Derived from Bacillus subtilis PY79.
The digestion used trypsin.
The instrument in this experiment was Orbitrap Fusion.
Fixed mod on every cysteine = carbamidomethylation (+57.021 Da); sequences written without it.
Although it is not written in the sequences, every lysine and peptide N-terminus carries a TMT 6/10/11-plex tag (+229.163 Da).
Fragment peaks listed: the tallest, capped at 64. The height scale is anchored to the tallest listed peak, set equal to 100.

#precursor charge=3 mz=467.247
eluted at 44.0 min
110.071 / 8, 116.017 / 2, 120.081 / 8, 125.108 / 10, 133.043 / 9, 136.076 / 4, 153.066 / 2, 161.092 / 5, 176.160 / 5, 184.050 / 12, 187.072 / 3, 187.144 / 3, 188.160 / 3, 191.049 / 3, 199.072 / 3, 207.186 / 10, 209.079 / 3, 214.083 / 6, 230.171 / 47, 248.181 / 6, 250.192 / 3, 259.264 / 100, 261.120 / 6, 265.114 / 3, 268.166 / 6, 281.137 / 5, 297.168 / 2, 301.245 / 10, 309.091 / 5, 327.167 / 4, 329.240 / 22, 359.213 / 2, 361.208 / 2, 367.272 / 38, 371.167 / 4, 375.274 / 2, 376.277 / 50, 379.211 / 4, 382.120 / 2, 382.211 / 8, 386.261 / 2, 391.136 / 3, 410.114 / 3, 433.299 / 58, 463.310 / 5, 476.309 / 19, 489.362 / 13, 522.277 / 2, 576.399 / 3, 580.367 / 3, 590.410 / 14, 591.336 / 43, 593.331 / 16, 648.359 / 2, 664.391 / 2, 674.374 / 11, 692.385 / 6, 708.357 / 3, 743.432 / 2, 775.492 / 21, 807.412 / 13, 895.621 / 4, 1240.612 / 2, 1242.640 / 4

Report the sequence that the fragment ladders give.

Precursor: m/z 467.247; charge: 3+; neutral mass: 1398.719 Da.

Series: y; read from: C-terminus; start: water plus a proton (19.018):
y1 376.277: +357.259 = K(+229.16)
y2 433.299: +57.022 = G
y3 593.331: +160.032 = C(+57.02)
y4 708.357: +115.026 = D
Mass difference, last y ion to MH+: 691.37 = a gap (residues unknown)

b ladder, read from the N-terminal end, beginning with a proton (1.007):
b1 329.240: +328.233 = V with the terminal +229.16
b2 476.309: +147.069 = F
b3 591.336: +115.027 = D
b4 692.385: +101.049 = T
b5 807.412: +115.027 = D
What remains between the final b ion and the whole peptide (MH+, less water)? 574.30 = a gap (residues unknown)

VFDTDCGK is the matched peptide, and its calculated mass is 1398.722 Da.

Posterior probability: 0.99
Peak labels:
imm. F: 120.081
imm. C(cam): 133.043
whole tag: 230.171
y3++: 297.168
a1+: 301.245
b1+: 329.240
y1+: 376.277
y2+: 433.299
b2+: 476.309
b3+: 591.336
y3+: 593.331
a4+: 664.391
b4-H2O+: 674.374
b4+: 692.385
y4+: 708.357
b5+: 807.412